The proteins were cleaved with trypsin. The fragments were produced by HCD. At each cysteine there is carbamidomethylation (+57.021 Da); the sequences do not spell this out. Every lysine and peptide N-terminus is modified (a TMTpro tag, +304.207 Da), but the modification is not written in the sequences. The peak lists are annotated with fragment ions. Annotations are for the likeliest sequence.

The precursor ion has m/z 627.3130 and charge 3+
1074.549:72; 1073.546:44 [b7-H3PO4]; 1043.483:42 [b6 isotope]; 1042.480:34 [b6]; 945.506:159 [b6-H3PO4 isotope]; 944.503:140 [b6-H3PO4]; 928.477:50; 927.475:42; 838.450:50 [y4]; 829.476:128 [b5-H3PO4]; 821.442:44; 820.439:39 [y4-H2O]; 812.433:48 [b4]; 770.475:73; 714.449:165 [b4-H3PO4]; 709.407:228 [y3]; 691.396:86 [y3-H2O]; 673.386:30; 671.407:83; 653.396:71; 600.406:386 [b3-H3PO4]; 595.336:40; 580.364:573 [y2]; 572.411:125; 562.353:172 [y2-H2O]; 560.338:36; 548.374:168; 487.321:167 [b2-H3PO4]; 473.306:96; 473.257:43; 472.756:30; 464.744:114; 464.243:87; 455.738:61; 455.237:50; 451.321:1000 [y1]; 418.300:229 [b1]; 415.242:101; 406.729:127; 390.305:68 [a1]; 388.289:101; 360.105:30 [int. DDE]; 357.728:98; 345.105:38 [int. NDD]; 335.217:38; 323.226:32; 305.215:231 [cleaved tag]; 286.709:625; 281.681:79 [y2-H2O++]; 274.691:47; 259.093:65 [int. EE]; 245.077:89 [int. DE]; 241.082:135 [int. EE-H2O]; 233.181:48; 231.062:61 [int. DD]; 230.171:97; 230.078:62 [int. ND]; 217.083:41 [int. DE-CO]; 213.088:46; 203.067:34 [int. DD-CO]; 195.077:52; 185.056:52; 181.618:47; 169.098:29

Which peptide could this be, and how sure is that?
IS[Phospho]LNDDEEEK (firm, 99%)

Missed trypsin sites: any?
None.

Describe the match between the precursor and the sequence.
Against the calculated m/z of 627.3109, the error is +3.3 ppm.